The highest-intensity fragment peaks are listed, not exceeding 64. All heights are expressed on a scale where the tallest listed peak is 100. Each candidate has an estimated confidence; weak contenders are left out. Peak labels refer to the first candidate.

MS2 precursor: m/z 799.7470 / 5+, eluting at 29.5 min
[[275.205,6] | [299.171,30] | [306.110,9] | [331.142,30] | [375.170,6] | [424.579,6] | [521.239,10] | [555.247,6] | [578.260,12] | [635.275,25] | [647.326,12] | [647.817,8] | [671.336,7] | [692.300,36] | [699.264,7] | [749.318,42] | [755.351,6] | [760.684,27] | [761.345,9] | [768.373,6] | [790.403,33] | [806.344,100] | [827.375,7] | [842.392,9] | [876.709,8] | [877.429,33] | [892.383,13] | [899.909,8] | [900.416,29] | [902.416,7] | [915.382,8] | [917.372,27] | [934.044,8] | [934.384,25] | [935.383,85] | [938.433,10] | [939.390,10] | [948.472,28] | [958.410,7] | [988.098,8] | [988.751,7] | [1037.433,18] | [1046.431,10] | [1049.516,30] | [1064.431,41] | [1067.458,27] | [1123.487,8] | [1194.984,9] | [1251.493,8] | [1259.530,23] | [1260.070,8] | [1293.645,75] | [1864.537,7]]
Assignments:
299.171 → b3+
331.142 → int. QAM
375.170 → y9++
521.239 → y5+
578.260 → y6+
635.275 → y7+
692.300 → y8+
749.318 → y9+
806.344 → y10+
917.372 → y11-H2O+
935.383 → y11+
1046.431 → y12-H2O+
1064.431 → y12+
1251.493 → y24-NH3++
Top hit: VQAMQISSEKEEDDNEKRQDPGDNWEEGGGGGGGMEK at M+1, probability 85%
Modified residues: none | Elemental formula: C160H249N49O67S2 | Calculated mass: 3992.7025 Da | Share of listed intensity explained: 45% | Cleavages seen: 9 of 36 | Protein's organism: Homo sapiens | Neutral mass: 3993.699 Da (M+1 peak) | Residues whose order the peaks leave open: V1-A3, M4-W25, G33-K37

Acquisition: The sample comes from Homo sapiens. Sample details: clinical group: rheumatoid arthritis; material: CD56+ NK cells; treatment: tocilizumab; time: 4 months; method: LC-MS/MS Q Exactive. Protease for the digest: trypsin. For these spectra the fragmentation method was HCD.